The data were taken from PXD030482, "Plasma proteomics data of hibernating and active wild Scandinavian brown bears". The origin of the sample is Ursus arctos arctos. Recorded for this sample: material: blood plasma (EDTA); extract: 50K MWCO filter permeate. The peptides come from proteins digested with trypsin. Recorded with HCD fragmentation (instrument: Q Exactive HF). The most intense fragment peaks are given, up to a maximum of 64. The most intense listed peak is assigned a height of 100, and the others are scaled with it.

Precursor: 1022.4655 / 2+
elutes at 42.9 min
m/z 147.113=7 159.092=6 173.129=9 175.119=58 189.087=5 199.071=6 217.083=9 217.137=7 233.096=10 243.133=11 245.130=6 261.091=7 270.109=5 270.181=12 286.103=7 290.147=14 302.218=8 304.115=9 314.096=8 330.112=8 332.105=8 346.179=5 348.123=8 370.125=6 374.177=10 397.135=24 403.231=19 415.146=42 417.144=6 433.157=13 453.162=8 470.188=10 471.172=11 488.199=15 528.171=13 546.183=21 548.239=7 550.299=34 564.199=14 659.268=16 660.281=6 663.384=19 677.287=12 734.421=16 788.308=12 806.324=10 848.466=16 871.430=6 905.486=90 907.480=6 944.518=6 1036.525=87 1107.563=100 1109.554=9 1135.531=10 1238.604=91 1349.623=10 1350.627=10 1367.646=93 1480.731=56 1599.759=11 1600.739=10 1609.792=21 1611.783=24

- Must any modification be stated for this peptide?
  No modifications to list.

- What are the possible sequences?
  ESDTMLEMAMGNALFLDR (prob. 99%)

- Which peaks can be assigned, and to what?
  y1: 175.119
y2: 290.147
y3: 403.231
y4: 550.299
y5: 663.384
y6: 734.421
y7: 848.466
y8: 905.486
y9: 1036.525
y10: 1107.563
y11: 1238.604
y12: 1367.646
y13: 1480.731
y14: 1611.783
b2: 217.083
b4: 433.157
b5: 564.199
b6: 677.287
b7: 806.324
y12-17: 1350.627
b2-18: 199.071
b3-18: 314.096
b4-18: 415.146
b5-18: 546.183
b6-18: 659.268
b7-18: 788.308
a2: 189.087
a3: 304.115
int ML-28: 217.137
int TM: 233.096
int LE: 243.133
int ML: 245.130
int EM: 261.091
int DTM-18: 330.112
int TML: 346.179
int DTM: 348.123
int MLE: 374.177

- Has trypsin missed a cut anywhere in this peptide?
  None.